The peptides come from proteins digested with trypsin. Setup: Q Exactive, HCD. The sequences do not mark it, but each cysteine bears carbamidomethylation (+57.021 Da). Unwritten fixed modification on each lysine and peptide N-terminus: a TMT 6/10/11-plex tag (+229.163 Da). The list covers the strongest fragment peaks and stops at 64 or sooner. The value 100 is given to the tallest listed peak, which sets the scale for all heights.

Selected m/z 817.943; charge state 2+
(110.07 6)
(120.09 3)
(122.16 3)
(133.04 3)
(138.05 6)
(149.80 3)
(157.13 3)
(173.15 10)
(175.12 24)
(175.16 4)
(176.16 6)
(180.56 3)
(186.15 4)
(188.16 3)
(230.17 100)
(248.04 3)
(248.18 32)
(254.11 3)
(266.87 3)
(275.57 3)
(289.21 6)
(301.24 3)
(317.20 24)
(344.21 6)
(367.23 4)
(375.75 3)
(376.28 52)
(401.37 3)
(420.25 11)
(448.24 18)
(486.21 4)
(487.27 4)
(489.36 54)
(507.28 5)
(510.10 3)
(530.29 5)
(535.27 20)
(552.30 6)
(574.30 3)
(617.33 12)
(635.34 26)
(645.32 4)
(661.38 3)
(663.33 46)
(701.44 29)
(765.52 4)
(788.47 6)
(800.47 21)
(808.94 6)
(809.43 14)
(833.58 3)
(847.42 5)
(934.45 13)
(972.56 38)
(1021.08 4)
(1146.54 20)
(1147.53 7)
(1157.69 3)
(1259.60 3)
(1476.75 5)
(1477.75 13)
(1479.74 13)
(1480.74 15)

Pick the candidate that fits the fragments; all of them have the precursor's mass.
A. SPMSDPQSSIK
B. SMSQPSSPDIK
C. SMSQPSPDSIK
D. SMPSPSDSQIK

Selected: B, SMSQPSSPDIK. Count the b and y ions that match: 5 for A, 13 for B, 11 for C and 6 for D.

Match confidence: almost certain
What each peak is: whole tag at 230.17 | a1 at 289.21 | b1 at 317.20 | y1 at 376.28 | a2 at 420.25 | b2 at 448.24 | y2 at 489.36 | a3 at 507.28 | b3 at 535.27 | a4 at 635.34 | b4-18 at 645.32 | b4 at 663.33 | y4 at 701.44 | y5 at 788.47 | precursor-18(2+) at 808.94 | precursor-17(2+) at 809.43 | b6 at 847.42 | b7 at 934.45 | y7 at 972.56 | b9 at 1146.54 | b10 at 1259.60